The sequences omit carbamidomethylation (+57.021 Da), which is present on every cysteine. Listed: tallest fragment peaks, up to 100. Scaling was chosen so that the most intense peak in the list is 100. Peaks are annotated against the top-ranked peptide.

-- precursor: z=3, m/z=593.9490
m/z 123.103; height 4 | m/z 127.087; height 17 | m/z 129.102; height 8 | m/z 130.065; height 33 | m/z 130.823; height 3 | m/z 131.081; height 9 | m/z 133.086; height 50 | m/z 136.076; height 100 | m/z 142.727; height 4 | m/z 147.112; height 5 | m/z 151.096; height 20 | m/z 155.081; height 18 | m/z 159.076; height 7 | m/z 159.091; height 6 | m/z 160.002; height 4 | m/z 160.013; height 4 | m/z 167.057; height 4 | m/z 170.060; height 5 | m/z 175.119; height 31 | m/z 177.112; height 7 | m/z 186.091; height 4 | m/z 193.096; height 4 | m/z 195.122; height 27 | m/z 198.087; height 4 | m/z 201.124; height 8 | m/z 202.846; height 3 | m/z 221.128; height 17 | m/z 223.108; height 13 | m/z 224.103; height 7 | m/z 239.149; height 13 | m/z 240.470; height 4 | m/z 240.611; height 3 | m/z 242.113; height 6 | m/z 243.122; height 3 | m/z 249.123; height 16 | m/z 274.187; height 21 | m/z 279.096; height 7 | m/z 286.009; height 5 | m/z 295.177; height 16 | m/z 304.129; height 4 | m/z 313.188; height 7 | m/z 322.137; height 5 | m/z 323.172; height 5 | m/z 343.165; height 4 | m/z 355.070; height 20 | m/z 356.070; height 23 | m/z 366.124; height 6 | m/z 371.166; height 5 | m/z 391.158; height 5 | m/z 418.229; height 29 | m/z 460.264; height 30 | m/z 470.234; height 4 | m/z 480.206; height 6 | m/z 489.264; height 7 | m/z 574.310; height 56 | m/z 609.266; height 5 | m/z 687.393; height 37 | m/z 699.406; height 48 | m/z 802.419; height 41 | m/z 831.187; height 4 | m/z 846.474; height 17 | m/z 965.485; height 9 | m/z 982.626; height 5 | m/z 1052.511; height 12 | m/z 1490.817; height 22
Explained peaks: 175.119 -> y(1) | 274.187 -> y(2) | 460.264 -> y(3) | 574.310 -> y(4) | 687.393 -> y(5) | 802.419 -> y(6) | 965.485 -> y(7) | 1052.511 -> y(8) | 159.076 -> b(2) | 480.206 -> b(5) | 198.087 -> b(3)-H2O | 609.266 -> b(6)-H2O | 131.081 -> a(2) | 221.128 -> int(TF-CO) | 249.123 -> int(TF) | 279.096 -> int(YD) | 304.129 -> int(GYT-H2O) | 322.137 -> int(GYT) | 136.076 -> Y immonium | 159.091 -> W immonium
Proposed sequence: ASGYTFTSYDINWVR
Estimated confidence: high
Lower-ranked matches: none
Backbone bonds with an ion: 10 of 14 | Organism: Homo sapiens | Residues whose order the peaks leave open: A1-S2, G3-T5, F6-T7

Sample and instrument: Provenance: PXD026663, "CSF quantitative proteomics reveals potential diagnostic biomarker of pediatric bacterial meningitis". Sample source (organism): Homo sapiens. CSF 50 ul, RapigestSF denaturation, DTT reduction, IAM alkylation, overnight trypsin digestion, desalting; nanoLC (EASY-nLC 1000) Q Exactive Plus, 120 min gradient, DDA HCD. Conditions of this sample: material: cerebrospinal fluid. The proteins underwent trypsin digestion. Charge deconvolution was applied to those fragments whose charge was readable.